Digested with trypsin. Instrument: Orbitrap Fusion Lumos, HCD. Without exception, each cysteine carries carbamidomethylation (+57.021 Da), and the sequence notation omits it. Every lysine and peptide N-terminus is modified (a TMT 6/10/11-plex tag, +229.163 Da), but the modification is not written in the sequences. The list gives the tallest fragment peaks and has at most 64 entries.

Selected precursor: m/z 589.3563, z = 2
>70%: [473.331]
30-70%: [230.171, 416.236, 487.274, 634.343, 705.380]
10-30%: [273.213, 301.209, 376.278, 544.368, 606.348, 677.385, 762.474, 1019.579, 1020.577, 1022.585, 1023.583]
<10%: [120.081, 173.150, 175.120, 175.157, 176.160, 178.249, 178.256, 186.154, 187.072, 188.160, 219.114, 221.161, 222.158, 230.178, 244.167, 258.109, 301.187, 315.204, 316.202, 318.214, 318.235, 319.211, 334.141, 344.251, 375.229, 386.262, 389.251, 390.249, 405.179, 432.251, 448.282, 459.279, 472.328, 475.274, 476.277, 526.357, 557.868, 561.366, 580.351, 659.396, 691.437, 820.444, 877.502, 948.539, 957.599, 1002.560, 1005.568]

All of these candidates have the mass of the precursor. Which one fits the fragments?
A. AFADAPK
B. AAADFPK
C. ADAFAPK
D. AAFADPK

Selected: C, ADAFAPK. b and y ions matched: 9 for A, 5 for B, 11 for C and 6 for D.

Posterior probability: 99%
Ions assigned:
m/z 473.331: y2+
m/z 230.171: whole tag
m/z 416.236: b2+
m/z 634.343: b4+
m/z 705.380: b5+
m/z 487.274: b3+
m/z 606.348: a4+
m/z 544.368: y3+
m/z 376.278: y1+
m/z 762.474: y5+
m/z 273.213: a1+
m/z 301.209: b1+
m/z 677.385: a5+
m/z 877.502: y6+
m/z 691.437: y4+
m/z 459.279: a3+
m/z 120.081: imm. F
m/z 334.141: int DAF
m/z 526.357: y3-H2O+
m/z 219.114: int AF
m/z 580.351: precursor-H2O++
m/z 187.072: int DA
m/z 405.179: int DAFA